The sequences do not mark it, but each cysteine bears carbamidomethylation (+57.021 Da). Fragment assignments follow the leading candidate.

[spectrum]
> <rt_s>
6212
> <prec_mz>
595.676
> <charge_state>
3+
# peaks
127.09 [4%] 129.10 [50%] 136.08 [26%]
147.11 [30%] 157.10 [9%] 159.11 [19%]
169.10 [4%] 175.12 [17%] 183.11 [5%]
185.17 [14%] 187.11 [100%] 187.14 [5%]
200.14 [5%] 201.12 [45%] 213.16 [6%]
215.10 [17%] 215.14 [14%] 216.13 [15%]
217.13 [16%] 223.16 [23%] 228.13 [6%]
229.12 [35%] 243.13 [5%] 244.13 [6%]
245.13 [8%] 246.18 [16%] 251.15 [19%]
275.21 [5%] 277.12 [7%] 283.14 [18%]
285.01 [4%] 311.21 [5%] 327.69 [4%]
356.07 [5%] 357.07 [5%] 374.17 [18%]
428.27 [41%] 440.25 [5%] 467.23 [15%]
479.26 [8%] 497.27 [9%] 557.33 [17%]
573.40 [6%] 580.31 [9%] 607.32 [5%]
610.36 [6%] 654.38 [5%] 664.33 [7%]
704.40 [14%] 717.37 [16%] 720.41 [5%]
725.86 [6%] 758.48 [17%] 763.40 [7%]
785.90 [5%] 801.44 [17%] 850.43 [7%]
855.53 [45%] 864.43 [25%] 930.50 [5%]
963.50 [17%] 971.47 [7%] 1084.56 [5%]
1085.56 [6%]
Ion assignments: y1-H2O = 129.10; y8 = 855.53; y8++ = 428.27; y1 = 147.11; internal-EPF = 374.17; internal-PGQ = 283.14; b5 = 557.33; y7 = 758.48; y2 = 246.18; b2 = 216.13; internal-PGQTL = 497.27; internal-PGQTLI = 610.36; b10 13C = 1085.56; y5 = 573.40; b3-H2O = 311.21; b6 = 654.38; b8 = 930.50; b10 = 1084.56; b6++ = 327.69
Proposed sequence: SKLVEPFEPGQTLIVK (0.99)
Mods: none; Matched intensity: 34%; Bond coverage: 9 of 15; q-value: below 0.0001; Protein match: 32 kDa GBP (lec-2, Q20684); Position in protein: 980-995; Neutral mass: 1784.006 Da

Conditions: Organism: Caenorhabditis elegans. Recorded for this sample: material: whole animals, neuronal proteins labelled by TurboID; genotype: pan-neuronal pkc-1(A160E) gain of function; pan-neuronal TurboID; time: young adult; extract: streptavidin-enriched proteins, total peptides. The protease here was trypsin. Fragmentation: HCD; instrument: Q Exactive HF.